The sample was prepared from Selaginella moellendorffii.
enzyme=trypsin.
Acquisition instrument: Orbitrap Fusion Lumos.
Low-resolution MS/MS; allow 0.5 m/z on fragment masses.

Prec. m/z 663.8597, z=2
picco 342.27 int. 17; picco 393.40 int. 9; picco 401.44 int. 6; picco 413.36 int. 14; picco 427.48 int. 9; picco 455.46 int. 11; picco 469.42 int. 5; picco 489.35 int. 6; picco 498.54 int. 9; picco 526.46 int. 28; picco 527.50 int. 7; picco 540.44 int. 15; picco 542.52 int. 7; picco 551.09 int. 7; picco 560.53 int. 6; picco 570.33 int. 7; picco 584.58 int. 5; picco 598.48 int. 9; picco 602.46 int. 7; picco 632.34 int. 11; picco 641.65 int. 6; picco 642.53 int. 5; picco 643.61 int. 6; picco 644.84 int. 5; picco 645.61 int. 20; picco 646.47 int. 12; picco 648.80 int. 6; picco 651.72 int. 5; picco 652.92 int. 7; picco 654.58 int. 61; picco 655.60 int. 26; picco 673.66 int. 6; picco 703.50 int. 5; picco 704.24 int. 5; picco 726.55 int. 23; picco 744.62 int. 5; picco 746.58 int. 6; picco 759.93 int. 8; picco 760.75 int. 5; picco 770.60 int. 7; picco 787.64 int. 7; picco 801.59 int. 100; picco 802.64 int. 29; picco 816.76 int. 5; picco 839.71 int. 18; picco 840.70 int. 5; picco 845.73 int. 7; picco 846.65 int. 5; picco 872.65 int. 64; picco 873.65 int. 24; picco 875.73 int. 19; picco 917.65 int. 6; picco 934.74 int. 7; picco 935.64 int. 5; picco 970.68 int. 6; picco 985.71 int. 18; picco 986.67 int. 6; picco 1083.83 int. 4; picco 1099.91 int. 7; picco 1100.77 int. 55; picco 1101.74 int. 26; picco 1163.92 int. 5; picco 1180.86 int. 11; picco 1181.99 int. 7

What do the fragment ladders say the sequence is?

Precursor m/z 663.8597 at 2+ works out to 1325.705 Da neutral mass.

The y ladder begins at 19.018 (water plus a proton) and is read from the C-terminus:
y? 393.40: +374.38 = unidentified residues
y? 540.44: +147.04 = F
y? 654.58: +114.14 = N
y? 801.59: +147.01 = F
y? 872.65: +71.06 = A
y? 985.71: +113.06 = L/I
y? 1100.77: +115.06 = D
Subtracting the last y ion from MH+: 225.94 = a gap that could be E + P, or L/I + L/I

b-ion ladder, read starting at the N-terminus, from a single proton (1.007):
b? 342.27: +341.26 = unidentified residues
b? 455.46: +113.19 = L/I
b? 526.46: +71.00 = A
b? 673.66: +147.20 = F
b? 787.64: +113.98 = N
b? 934.74: +147.10 = F
b? 1180.86: +246.12 = a gap that could be D + M, or F + V, or M(+15.99) + V
MH+ - H2O - last b ion: 127.84 = K/Q

These singly charged ions give only part of the sequence: [225.94 Da]DLAFNF[246.12 Da](K/Q). L stands for leucine or isoleucine, which have the same mass.

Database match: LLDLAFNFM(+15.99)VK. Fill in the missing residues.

225.94 = LL (calculated 226.168)
246.12 = M(+15.99)V (calculated 246.104)
Calculated mass 1325.705 Da; observed 1325.705 Da.

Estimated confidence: firm
Matched peaks:
- 393.40: y3+
- 540.44: y4+
- 654.58: y5+
- 801.59: y6+
- 401.44: y6++
- 872.65: y7+
- 985.71: y8+
- 1100.77: y9+
- 551.09: y9++
- 342.27: b3+
- 455.46: b4+
- 526.46: b5+
- 673.66: b6+
- 787.64: b7+
- 934.74: b8+
- 1180.86: b10+
- 598.48: y10-H2O++
- 770.60: b7-NH3+
- 917.65: b8-NH3+
- 427.48: a4+
- 498.54: a5+
- 645.61: a6+
- 527.50: b5+ 13C
- 802.64: y6+ 13C
- 873.65: y7+ 13C
- 986.67: y8+ 13C
- 1101.74: y9+ 13C
- 1181.99: b10+ 13C